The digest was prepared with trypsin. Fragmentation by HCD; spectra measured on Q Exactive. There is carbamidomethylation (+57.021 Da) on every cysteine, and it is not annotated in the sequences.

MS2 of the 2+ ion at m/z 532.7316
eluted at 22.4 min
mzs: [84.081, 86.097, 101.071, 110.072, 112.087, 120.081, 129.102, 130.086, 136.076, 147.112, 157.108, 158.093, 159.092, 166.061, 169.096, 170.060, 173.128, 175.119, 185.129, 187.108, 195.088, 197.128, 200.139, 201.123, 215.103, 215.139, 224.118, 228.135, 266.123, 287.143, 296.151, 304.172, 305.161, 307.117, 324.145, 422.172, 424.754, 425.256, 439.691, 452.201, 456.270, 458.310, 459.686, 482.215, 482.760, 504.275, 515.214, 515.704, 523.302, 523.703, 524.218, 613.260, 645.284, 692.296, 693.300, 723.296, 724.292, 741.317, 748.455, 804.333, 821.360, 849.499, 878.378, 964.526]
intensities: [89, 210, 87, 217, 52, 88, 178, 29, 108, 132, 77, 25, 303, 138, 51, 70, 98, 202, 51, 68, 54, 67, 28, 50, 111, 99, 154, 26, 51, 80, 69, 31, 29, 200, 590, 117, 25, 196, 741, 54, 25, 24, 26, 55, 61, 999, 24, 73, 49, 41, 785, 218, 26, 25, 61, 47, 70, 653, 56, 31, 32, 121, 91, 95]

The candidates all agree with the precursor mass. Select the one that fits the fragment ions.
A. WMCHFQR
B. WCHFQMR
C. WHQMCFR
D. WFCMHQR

Answer: C
Totals of matched b and y ions: 3 for A, 3 for B, 8 for C and 3 for D.

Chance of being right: 99%
Identified fragments: 175.119 -> y(1), 482.215 -> y(3), 613.260 -> y(4), 741.317 -> y(5), 878.378 -> y(6), 439.691 -> y(6)++, 324.145 -> b(2), 452.201 -> b(3), 157.108 -> y(1)-H2O, 158.093 -> y(1)-NH3, 305.161 -> y(2)-NH3, 724.292 -> y(5)-NH3, 296.151 -> a(2), 524.218 -> p-NH3++, 266.123 -> internal HQ, 101.071 -> Imm-Q, 110.072 -> Imm-H, 112.087 -> Imm-R-NH3, 120.081 -> Imm-F, 159.092 -> Imm-W